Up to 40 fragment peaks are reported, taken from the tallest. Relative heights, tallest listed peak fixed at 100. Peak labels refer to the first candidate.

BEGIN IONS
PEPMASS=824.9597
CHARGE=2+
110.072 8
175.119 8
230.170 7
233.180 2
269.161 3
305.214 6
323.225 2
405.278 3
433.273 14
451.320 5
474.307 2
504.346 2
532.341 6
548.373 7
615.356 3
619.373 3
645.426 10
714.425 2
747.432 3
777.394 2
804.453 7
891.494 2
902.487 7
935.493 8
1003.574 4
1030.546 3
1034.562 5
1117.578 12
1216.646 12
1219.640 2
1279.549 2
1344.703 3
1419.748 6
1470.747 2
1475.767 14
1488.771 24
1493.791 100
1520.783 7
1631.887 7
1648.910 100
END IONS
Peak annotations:
  175.119 y1
  305.214 intact tag
  405.278 a1
  433.273 b1
  504.346 a2
  532.341 b2
  615.356 y6
  619.373 b3
  714.425 y7
  747.432 b4
  804.453 b5
  902.487 y9
  935.493 b6
  1030.546 y10
  1034.562 b7
  1117.578 y11
  1216.646 y12
  1219.640 b9
  1648.910 p
Rank 1: (+304.21)-QVSQGMVGQLAAR (near certain)
PTMs: a TMTpro tag on the N-terminus
Error: -0.2 ppm
Explained intensity: 48%
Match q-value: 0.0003
Organism: Python bivittatus
Order taken from the database: G8-Q9, L10-A12

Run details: Source species: Python bivittatus. Sample conditions: material: heart ventricle tissue; mixed: pooled feeding timepoints (TMT multiplex). Protein digestion was performed with trypsin. Data were collected on Q Exactive HF-X. Processing: isotope clusters collapsed and converted to charge 1; other peaks left as measured.